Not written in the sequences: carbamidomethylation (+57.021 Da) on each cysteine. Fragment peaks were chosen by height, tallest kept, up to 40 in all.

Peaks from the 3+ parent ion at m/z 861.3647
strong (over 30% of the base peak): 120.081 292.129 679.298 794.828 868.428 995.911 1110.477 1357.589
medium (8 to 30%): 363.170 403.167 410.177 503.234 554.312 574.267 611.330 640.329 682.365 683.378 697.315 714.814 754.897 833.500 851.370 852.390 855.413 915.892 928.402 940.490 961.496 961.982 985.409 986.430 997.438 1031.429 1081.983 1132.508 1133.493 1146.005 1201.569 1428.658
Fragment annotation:
120.081 Imm-F
292.129 b3
363.170 b4
403.167 internal-CEL
503.234 b6-H2O
574.267 b7-H2O
679.298 y12++
714.814 y13++
794.828 y14++
851.370 y15++
915.892 y16++
928.402 y7
985.409 y8
995.911 y17++
1031.429 y18++
1110.477 y20++
1146.005 y21++
1357.589 y12
ID: SGFAGTACELCAPGAFGPHCQACR - fairly high, 90%
Modified residues: only the fixed ones
Precursor error: +0.1 ppm
Bonds covered: 11 of 23
Protein's organism: Homo sapiens
Measured neutral mass: 2581.072 Da
Order not fixed by the main ion series: S1-F3, G5-T6, P13-F16, P18-R24

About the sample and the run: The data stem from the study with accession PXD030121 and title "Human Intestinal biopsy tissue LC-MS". The biological material was derived from Homo sapiens. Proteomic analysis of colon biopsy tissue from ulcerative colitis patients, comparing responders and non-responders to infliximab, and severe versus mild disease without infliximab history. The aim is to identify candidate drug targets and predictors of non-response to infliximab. Sample conditions: material: colon biopsy tissue; clinical group: severe ulcerative colitis; treatment: none (no infliximab history). The peptides come from proteins digested with trypsin. Acquisition: HCD on Orbitrap Exploris 480.